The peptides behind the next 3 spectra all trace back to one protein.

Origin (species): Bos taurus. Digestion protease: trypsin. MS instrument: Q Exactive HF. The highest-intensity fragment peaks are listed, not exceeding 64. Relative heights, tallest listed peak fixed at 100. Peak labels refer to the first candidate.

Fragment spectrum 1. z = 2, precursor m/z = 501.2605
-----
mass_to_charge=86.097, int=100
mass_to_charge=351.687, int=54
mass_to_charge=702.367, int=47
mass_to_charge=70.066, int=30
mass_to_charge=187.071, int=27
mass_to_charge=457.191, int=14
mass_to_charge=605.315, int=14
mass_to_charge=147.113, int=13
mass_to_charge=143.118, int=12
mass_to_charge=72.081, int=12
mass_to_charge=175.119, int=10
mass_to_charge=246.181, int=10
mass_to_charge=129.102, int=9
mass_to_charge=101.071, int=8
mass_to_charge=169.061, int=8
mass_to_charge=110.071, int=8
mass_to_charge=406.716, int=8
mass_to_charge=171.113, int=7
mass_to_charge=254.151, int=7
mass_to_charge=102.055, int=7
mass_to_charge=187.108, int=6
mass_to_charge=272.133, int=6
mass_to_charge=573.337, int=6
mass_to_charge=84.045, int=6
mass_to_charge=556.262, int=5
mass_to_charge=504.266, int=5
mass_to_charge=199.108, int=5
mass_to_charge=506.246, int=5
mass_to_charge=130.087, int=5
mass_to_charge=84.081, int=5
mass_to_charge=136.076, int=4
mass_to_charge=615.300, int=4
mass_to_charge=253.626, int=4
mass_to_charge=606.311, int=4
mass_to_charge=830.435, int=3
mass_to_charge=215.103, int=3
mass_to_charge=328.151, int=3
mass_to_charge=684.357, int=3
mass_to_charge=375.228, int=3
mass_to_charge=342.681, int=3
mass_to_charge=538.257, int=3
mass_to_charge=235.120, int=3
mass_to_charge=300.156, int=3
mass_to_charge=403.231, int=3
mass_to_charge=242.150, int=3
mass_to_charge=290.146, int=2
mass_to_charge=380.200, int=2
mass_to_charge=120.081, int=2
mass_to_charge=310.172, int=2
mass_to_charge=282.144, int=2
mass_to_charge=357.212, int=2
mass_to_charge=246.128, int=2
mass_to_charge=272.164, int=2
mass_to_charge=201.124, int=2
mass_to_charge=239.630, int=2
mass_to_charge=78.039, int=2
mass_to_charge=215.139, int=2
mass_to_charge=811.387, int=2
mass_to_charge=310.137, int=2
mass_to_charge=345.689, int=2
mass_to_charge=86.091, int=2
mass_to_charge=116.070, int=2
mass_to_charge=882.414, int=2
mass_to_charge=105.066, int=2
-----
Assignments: y1 at 147.113, y2 at 246.181, y3 at 375.228, y4 at 504.266, y5 at 605.315, y6 at 702.367, y6(2+) at 351.687, b2 at 187.071, b3 at 300.156, y1-H2O at 129.102, y1-NH3 at 130.087, y3-H2O at 357.212, y6-H2O at 684.357, y6-H2O(2+) at 342.681, b2-H2O at 169.061, b3-H2O at 282.144, a1 at 102.055, a3 at 272.164, int. GL-CO at 143.118, int. GL at 171.113, int. PT at 199.108, int. PTE at 328.151, int. PTEE at 457.191, int. PTEEV at 556.262, Imm-P at 70.066, Imm-V at 72.081, Imm-E-H2O at 84.045, Imm-K-NH3 at 84.081, Imm-L/I at 86.097
Proposed sequence: EGLPTEEVK
Probability correct: 99%
Runners-up: n/a

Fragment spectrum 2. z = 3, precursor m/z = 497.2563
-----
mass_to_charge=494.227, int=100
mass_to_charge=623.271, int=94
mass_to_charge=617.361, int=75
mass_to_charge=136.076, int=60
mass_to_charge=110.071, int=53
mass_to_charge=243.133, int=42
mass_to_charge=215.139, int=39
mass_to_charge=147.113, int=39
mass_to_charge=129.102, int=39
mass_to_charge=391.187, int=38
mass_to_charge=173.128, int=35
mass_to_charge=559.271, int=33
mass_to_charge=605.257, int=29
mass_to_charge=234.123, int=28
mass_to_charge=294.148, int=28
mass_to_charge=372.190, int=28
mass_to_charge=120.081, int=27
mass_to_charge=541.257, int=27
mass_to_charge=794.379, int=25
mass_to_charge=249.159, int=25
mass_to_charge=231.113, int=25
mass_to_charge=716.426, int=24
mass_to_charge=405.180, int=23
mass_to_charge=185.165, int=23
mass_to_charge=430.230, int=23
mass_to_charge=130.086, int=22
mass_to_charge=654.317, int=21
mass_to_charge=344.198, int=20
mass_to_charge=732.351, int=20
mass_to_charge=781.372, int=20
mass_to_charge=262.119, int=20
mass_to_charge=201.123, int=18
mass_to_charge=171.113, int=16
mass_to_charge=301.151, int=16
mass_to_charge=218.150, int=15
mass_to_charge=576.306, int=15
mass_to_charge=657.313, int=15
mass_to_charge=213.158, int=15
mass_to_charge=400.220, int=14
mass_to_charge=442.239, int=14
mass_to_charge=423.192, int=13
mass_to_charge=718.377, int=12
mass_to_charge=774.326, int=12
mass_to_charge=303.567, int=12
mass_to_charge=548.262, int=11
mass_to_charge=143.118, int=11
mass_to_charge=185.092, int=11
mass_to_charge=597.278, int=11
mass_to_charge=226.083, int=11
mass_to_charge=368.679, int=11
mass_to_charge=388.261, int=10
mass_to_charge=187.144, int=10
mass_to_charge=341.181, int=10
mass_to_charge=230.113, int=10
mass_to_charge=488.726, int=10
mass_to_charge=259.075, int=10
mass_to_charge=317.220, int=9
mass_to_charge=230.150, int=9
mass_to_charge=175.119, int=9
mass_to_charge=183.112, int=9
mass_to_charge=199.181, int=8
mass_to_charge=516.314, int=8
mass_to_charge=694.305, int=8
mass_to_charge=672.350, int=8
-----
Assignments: y1 at 147.113, y2 at 218.150, y3 at 317.220, y5 at 516.314, y6 at 617.361, y7 at 716.426, b2 at 243.133, b7 at 774.326, y1-H2O at 129.102, y1-NH3 at 130.086, y2-NH3 at 201.123, a2 at 215.139, int. TQA at 301.151, int. VTQA at 400.220
Proposed sequence: LEDSSNQVTQAVAK
Probability correct: 99%
Runners-up: n/a

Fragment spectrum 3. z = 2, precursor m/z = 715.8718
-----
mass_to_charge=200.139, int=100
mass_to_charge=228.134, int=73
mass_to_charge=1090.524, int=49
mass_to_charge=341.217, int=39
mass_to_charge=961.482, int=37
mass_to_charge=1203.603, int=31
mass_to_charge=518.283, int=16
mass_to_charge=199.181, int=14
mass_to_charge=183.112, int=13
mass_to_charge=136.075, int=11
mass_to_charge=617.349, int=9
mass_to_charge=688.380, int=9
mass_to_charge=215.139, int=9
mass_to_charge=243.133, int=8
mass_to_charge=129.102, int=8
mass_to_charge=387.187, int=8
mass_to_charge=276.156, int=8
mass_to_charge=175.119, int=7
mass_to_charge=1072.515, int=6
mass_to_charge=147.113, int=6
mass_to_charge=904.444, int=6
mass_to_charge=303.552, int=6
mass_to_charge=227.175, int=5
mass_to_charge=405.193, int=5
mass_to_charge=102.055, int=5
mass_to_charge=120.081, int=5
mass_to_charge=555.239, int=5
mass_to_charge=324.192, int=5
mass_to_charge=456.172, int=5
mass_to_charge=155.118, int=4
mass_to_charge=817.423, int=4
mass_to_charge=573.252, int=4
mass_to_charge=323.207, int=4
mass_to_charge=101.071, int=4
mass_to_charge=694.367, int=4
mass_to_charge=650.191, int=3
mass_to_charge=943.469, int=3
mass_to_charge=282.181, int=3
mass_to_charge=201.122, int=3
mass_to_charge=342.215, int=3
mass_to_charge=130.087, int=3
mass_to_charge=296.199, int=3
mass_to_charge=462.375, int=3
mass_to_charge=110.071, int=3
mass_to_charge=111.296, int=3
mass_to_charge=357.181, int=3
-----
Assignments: y1 at 147.113, y2 at 276.156, y3 at 405.193, y4 at 518.283, y5 at 617.349, y6 at 688.380, y7 at 817.423, y8 at 904.444, y9 at 961.482, y10 at 1090.524, y11 at 1203.603, b2 at 228.134, b3 at 341.217, y1-H2O at 129.102, y1-NH3 at 130.087, y3-H2O at 387.187, y9-H2O at 943.469, y10-H2O at 1072.515, b3-H2O at 323.207, b3-NH3 at 324.192, a2 at 200.139, int. LI-CO at 199.181, int. IE-CO at 215.139, int. LI at 227.175, int. IE at 243.133, Imm-E at 102.055
Proposed sequence: NLIEGSEAVLEEK
Probability correct: 99%
Runners-up: n/a

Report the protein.
Utrophin (UTRN, A0AAA9TJR2).